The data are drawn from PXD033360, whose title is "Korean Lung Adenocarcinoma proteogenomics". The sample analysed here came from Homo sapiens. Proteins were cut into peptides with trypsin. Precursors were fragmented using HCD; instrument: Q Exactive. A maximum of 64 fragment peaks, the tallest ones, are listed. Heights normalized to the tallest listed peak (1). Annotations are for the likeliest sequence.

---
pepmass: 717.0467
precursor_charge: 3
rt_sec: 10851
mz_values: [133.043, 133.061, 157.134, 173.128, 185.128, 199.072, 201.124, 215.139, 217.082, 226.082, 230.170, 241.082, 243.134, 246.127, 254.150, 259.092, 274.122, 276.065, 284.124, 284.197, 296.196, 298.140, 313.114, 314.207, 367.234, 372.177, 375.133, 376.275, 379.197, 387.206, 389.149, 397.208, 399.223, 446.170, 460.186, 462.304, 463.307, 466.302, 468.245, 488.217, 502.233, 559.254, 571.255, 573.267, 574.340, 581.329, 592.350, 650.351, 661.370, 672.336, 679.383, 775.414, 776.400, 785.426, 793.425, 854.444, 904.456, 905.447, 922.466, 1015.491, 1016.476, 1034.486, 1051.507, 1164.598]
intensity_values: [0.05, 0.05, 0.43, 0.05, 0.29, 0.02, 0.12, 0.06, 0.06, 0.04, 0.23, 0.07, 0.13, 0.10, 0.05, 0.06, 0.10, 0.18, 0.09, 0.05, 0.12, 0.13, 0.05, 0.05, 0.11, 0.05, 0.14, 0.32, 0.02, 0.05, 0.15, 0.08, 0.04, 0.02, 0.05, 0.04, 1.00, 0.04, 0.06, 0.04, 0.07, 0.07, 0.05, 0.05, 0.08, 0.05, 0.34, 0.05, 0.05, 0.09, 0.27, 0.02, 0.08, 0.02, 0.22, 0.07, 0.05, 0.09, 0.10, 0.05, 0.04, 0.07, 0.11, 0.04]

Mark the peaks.
133.043 immonium C(cam); 157.134 a2+; 173.128 int IS-CO; 185.128 b2+; 199.072 int SE-H2O; 201.124 int IS; 215.139 int IE-CO; 217.082 int SE; 230.170 intact tag; 241.082 int EE-H2O; 243.134 int IE; 246.127 int C[Carbamidomethyl]I-CO; 259.092 int EE; 274.122 int C[Carbamidomethyl]I; 276.065 int DC[Carbamidomethyl]; 284.197 b3+; 296.196 int IIS-H2O; 314.207 int IIS; 372.177 int IEE; 375.133 int VDC[Carbamidomethyl]; 376.275 y1+; 387.206 int C[Carbamidomethyl]II; 389.149 int DC[Carbamidomethyl]I; 399.223 b4+; 463.307 y2+; 488.217 int IVDC[Carbamidomethyl]; 502.233 int DC[Carbamidomethyl]II; 559.254 b5+; 574.340 y3-H2O+; 592.350 y3+; 661.370 y4-H2O+; 672.336 b6+; 679.383 y4+; 775.414 y5-H2O+; 776.400 y5-NH3+; 785.426 b7+; 793.425 y5+; 854.444 b8-H2O+; 904.456 y6-H2O+; 905.447 y6-NH3+; 922.466 y6+; 1034.486 y7-NH3+; 1051.507 y7+; 1164.598 y8+

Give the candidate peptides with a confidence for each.
AIVDC[Carbamidomethyl]IISIIEENSESK[TMT6plex] (high, 99%)

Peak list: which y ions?
y1, y2, y3, y4, y5, y6, y7 and y8.